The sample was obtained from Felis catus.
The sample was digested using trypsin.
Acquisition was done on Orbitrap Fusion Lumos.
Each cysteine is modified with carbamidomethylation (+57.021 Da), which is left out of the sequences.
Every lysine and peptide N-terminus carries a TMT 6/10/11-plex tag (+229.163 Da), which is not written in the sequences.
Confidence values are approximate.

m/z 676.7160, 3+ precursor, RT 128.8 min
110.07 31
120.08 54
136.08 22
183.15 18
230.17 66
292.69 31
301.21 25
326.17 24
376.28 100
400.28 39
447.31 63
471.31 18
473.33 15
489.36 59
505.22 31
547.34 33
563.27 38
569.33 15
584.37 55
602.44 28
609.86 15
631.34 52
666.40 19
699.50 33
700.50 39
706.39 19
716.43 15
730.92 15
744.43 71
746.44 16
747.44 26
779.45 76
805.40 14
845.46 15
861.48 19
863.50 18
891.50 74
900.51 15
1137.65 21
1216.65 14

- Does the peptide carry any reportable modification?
  No reportable modification.

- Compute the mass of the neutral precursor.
  Subtract 1.00728 from the m/z and multiply the result by 3: 2027.126 Da.

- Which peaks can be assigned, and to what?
  376.28 y1 +K | 447.31 y2 +A | 584.37 y3 +H | 292.69 y3²⁺ | 1137.65 y8 | 569.33 y8²⁺ | 301.21 b1 +A | 471.31 b3 +GL | 631.34 b4 +C | 744.43 b5 +L | 891.50 b6 +F | 1216.65 b9 +PLD | 716.43 a5 | 863.50 a6 | 326.17 internal PLD | 110.07 immonium H | 120.08 immonium F | 230.17 whole tag

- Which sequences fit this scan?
  #1 AGLCLFPLDEVHAK (0.99)

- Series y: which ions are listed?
  y1, y2, y3 and y8.

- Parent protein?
  Sema domain-containing protein (UBA7, A0ABI7ZKW7), residues 347 to 360.